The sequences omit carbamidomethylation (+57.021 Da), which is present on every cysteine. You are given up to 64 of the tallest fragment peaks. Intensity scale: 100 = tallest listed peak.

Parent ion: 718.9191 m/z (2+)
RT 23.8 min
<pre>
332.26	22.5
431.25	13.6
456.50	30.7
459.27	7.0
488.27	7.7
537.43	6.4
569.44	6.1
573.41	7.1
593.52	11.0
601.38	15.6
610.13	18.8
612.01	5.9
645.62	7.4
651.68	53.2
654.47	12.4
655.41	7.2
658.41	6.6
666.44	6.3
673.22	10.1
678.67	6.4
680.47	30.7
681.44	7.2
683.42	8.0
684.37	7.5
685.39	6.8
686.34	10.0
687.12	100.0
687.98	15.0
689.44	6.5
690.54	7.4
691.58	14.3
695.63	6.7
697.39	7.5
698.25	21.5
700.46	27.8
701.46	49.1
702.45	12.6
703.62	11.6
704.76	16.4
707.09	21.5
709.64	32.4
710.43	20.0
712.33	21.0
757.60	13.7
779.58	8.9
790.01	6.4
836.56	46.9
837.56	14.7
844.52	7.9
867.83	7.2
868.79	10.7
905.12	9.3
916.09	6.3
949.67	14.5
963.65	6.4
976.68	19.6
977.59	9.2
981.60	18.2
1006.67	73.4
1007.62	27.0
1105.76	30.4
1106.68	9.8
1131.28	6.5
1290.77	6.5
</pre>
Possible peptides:
  M[Oxidation]ALVGLGVSHPVLK, probability 99%
Mods: oxidation on M1
Calculated monoisotopic mass: 1435.8221 Da
Bond coverage: 11 of 13
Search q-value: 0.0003
Observed mass: 1435.824 Da
Matched peaks:
1006.67 → y10
836.56 → y8
709.64 → p-H2O(2+)
456.50 → y4
680.47 → y6
1105.76 → y11
1007.62 → y10 13C
332.26 → b3
610.13 → y12(2+)
981.60 → b10
601.38 → b6
837.56 → y8 13C
949.67 → y9
757.60 → b8
431.25 → b4
593.52 → y5
1106.68 → y11 13C
779.58 → y7
844.52 → b9
488.27 → b5
645.62 → y13(2+)
681.44 → y6 13C
573.41 → a6
658.41 → b7
1290.77 → b13
963.65 → b10-H2O

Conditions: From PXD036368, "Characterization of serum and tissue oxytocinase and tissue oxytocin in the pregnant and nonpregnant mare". Taxonomy: Equus caballus. The protein sample was treated with trypsin for digestion. The experiment used Orbitrap Fusion as its mass spectrometer. Expect fragment mass errors of up to 0.5 m/z.